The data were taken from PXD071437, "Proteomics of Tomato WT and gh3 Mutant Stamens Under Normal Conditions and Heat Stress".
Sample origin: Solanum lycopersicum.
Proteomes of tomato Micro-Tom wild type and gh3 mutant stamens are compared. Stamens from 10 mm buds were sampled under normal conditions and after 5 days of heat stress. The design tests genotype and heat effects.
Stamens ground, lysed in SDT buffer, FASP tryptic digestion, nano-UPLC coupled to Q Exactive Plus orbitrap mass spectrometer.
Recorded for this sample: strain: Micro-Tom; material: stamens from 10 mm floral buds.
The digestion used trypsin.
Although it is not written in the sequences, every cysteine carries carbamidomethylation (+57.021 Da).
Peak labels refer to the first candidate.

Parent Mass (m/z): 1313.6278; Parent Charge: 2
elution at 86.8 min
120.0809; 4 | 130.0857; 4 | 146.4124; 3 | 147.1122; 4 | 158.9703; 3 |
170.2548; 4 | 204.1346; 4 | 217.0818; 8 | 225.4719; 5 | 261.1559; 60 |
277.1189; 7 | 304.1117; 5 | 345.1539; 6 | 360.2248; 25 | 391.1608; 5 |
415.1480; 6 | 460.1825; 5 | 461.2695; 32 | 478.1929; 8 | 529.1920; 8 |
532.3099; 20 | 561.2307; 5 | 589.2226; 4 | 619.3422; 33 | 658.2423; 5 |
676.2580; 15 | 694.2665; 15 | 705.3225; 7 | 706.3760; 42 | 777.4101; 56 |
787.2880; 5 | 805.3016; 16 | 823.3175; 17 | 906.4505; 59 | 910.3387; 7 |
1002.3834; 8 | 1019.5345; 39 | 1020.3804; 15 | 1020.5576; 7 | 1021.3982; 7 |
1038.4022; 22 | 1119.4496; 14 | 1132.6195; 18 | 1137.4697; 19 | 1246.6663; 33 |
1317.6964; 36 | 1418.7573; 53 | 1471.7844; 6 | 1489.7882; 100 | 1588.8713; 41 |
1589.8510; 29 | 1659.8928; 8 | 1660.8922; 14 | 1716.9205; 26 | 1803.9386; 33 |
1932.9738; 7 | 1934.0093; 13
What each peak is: F immonium 120.0809, y1-NH3 130.0857, y1 147.1122, y2 204.1346, b2 217.0818, y3 261.1559, int(FE) 277.1189, b3 304.1117, y4 360.2248, int(EGGF) 391.1608, b4-H2O 415.1480, y5 461.2695, b6-H2O 529.1920, y6 532.3099, y7 619.3422, b7-H2O 676.2580, b7 694.2665, y8 706.3760, y9 777.4101, b8-H2O 805.3016, b8 823.3175, y10 906.4505, b9 910.3387, y11 1019.5345, b11-H2O 1020.3804, b11 1038.4022, b12-H2O 1119.4496, y12 1132.6195, b12 1137.4697, y13 1246.6663, y14 1317.6964, y15 1418.7573, y16-H2O 1471.7844, y16 1489.7882, y17 1588.8713, y18 1659.8928, y18 isotope 1660.8922, y19 1716.9205, y20 1803.9386, y21 1932.9738
Top candidate: TDSEGGFESGAVATANLLEASSATVGGK
Confidence: firm
Modified residues: none
Chemical formula: C109H176N30O45
Calculated mass: 2625.2406 Da
Explained intensity: 88%
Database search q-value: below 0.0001
Source protein: 23 kDa subunit of oxygen evolving system of photosystem II (PSBP, A0A3Q7HD09)
Organism: Solanum lycopersicum